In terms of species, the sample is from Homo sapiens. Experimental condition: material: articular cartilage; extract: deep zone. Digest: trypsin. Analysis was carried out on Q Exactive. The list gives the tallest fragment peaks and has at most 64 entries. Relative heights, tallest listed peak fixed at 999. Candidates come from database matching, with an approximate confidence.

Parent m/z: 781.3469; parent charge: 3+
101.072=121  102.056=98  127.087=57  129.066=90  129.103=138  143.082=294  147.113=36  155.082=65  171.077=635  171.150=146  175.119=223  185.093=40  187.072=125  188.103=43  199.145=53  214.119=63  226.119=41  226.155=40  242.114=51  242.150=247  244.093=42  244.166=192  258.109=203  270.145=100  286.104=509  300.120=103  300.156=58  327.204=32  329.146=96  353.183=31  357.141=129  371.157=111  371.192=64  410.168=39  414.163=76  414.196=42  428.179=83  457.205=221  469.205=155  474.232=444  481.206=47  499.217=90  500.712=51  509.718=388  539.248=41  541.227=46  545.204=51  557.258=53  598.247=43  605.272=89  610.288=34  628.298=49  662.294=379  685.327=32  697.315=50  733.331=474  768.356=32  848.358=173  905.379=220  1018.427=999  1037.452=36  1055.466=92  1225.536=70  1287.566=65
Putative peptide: AGELGEAGPSGEP[Oxidation]GVP[Oxidation]GDAGMP[Oxidation]GER (0.75)
Measured neutral mass: 2341.019 Da
Ions assigned: a2 = 101.072, immonium E = 102.056, int GP-CO = 127.087, b2 = 129.066, int P[Oxidation]G-CO = 143.082, int GP = 155.082, int P[Oxidation]G = 171.077, y1 = 175.119, int PS = 185.093, int GE = 187.072, int AGP = 226.119, int GPS = 242.114, int GDA = 244.093, b3 = 258.109, int P[Oxidation]GV = 270.145, int P[Oxidation]GD = 286.104, int GEP[Oxidation] = 300.120, int GEL = 300.156, b4-H2O = 353.183, int GEP[Oxidation]G = 357.141, int PSGE = 371.157, b4 = 371.192, int P[Oxidation]GDAG = 414.163, y4-NH3 = 457.205, y4 = 474.232, y10-H2O++ = 500.712, y10++ = 509.718, b6-H2O = 539.248, int PSGEP[Oxidation]G = 541.227, int P[Oxidation]GDAGM = 545.204, b6 = 557.258, y5 = 605.272, b7-H2O = 610.288, b7 = 628.298, y6 = 662.294, y7 = 733.331, y8 = 848.358, y9 = 905.379, y10 = 1018.427, b12-H2O = 1037.452, b12 = 1055.466, b14 = 1225.536, y13 = 1287.566